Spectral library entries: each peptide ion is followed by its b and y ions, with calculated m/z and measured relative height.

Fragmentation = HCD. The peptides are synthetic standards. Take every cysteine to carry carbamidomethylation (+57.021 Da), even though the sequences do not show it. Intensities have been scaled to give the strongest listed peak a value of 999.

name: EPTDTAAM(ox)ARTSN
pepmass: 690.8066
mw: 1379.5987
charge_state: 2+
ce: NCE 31
Mz: [133.0608, 220.0928, 227.1026, 321.1405, 328.1503, 348.1607, 383.6793, 419.1978, 443.1772, 469.7216, 477.2416, 544.2249, 548.2787, 577.7590, 615.2620, 626.2853, 686.2991, 695.3141, 766.3512, 837.3883, 938.4360, 1053.4629, 1154.5106]
RelativeIntensity: [180, 140, 60, 90, 20, 10, 40, 20, 30, 70, 300, 40, 529, 40, 40, 220, 20, 529, 999, 689, 280, 150, 120]
annotation: ["y1", "y2", "b2", "y3", "b3", "y6^2", "y7^2", "y8^2", "b4", "y9^2", "y4", "b5", "y5", "y11^2", "b6", "y12^2", "b7", "y6", "y7", "y8", "y9", "y10", "y11"]

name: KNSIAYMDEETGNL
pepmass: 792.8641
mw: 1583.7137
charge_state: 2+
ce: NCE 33
Mz: [132.1019, 243.1452, 246.1448, 303.1663, 330.1772, 404.2140, 443.2613, 462.2182, 514.2984, 533.2566, 591.2608, 641.7846, 662.2991, 677.3617, 808.4022, 923.4291, 1052.4717, 1181.5143, 1282.5620, 1339.5835]
RelativeIntensity: [273, 515, 810, 273, 284, 284, 599, 116, 831, 74, 42, 116, 63, 999, 694, 789, 558, 473, 116, 105]
annotation: ["y1", "b2", "y2", "y3", "b3", "y4", "b4", "b8^2", "b5", "y5", "b10^2", "b11^2", "y6", "b6", "b7", "b8", "b9", "b10", "b11", "b12"]

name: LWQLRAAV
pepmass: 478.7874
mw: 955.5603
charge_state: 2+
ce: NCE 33
Mz: [118.0863, 189.1234, 300.1707, 349.2108, 416.2616, 422.2454, 428.2292, 529.3456, 657.4042, 697.4144, 768.4515, 839.4886, 843.4835]
RelativeIntensity: [30, 20, 130, 10, 70, 10, 20, 270, 999, 20, 20, 20, 250]
annotation: ["y1", "y2", "b2", "b5^2", "y4", "y7^2", "b3", "y5", "y6", "b5", "b6", "b7", "y7"]

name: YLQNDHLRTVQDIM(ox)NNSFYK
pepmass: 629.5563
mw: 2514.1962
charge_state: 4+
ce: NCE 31
Mz: [147.1128, 277.1547, 310.1761, 405.2133, 457.2445, 460.2025, 495.2478, 516.7446, 544.2766, 571.2911, 582.2944, 620.8253, 634.2831, 658.3195, 684.8546, 736.0164, 742.3680, 747.0236, 771.3420, 772.3624, 784.7182, 798.9101, 816.3959, 872.4278, 872.9380, 884.4261, 919.3978, 929.4492, 1040.5272]
RelativeIntensity: [130, 100, 150, 30, 80, 40, 110, 10, 130, 40, 10, 70, 10, 90, 90, 50, 999, 10, 30, 300, 30, 120, 10, 30, 50, 40, 210, 10, 10]
annotation: ["y1", "b2", "y2", "b3", "y3", "y7^2", "b12^3", "y8^2", "y4", "b9^2", "y14^3", "b10^2", "b5", "y5", "b11^2", "b18^3", "b12^2", "y18^3", "b6", "y6", "y19^3", "b13^2", "y13^2", "b14^2", "y14^2", "b7", "y7", "b15^2", "b8"]